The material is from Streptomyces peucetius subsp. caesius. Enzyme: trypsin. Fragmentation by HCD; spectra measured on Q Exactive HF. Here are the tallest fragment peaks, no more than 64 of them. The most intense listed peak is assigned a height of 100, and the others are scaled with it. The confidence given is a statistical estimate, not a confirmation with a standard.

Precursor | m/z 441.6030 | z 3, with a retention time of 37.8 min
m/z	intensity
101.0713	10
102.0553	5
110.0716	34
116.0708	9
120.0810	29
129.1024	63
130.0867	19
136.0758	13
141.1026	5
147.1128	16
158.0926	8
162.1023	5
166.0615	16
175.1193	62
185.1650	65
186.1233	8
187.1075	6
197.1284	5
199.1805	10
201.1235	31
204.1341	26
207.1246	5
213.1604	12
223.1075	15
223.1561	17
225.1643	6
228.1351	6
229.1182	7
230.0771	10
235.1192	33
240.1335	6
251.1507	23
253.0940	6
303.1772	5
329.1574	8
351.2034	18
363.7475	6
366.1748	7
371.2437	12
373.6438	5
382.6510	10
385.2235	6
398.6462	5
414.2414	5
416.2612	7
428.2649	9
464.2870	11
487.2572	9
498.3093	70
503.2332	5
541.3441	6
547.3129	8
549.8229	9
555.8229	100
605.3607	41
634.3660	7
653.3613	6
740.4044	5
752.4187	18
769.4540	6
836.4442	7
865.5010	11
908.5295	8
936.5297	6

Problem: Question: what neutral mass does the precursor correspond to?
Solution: It is 1321.787 Da, since (m/z − 1.00728) × 3 gives that value.

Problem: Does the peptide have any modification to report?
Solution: No, none to report.

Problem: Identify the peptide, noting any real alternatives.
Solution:
#1 IVDILNRQPVR (99%)

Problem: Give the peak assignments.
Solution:
| m/z | ion |
|---|---|
| 101.0713 | Imm-Q |
| 158.0926 | y1-NH3 |
| 175.1193 | y1 |
| 185.1650 | a2 |
| 186.1233 | y3^2 |
| 197.1284 | int(PV) |
| 201.1235 | int(DI-CO) |
| 213.1604 | b2 |
| 228.1351 | int(LN) |
| 229.1182 | int(DI) |
| 371.2437 | y3 |
| 385.2235 | y6^2 |
| 498.3093 | y8^2 |
| 547.3129 | y9-NH3^2 |
| 555.8229 | y9^2 |
| 605.3607 | y10^2 |
| 752.4187 | y6-NH3 |
| 769.4540 | y6 |
| 865.5010 | y7-NH3 |

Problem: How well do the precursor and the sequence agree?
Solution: The theoretical value, m/z 441.6016, yields a relative error of +3.1 ppm.

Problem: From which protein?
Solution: Arginine repressor (argR, A0ABY6I586), residues 25 to 35.

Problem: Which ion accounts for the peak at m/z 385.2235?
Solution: The peak at m/z 385.2235 is y6^2: the last 6 residues (NRQPVR), charge 2+.

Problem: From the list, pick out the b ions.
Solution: b2.